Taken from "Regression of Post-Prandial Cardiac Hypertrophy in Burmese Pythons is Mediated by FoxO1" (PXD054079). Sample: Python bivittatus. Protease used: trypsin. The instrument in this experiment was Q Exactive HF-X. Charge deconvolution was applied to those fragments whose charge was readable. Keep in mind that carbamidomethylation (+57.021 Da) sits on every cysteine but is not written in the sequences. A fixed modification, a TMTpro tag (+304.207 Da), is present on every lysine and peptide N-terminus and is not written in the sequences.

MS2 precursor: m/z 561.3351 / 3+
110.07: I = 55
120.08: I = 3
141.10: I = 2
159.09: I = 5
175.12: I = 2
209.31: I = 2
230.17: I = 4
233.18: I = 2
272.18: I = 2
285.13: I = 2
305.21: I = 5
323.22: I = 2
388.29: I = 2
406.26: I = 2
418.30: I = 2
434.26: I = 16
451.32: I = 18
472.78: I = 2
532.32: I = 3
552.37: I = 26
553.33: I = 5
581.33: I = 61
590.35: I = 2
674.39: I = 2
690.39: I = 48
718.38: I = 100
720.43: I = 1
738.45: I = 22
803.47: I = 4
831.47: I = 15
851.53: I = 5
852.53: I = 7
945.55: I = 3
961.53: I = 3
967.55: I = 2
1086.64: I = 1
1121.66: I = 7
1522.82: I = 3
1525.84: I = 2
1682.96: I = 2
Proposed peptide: EFHILWTK, almost certain, 99%
Chemical formula: C69[13C]14H126N14[15N]4O18 | Theoretical neutral mass: 1680.9849 Da | Error: -0.8 ppm | Intensity explained: 87% | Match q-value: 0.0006 | Protein match: Calpain-2 catalytic subunit (LOC103056946, A0A9F2NI13) | Position in protein: 596-603 | Species: Python bivittatus | Neutral mass: 1680.983 Da | Residues whose order the peaks leave open: none
Peak assignments:
ion	m/z
y_1	451.32
y_2	552.37
y_3	738.45
y_4	851.53
b_1	434.26
b_2	581.33
b_3	718.38
b_4	831.47
b_5²⁺	472.78
y_3-H2O	720.43
a_1	406.26
a_2	553.33
a_3	690.39
a_4	803.47
int. FH	285.13
imm. H	110.07
imm. F	120.08
imm. W	159.09
whole tag	305.21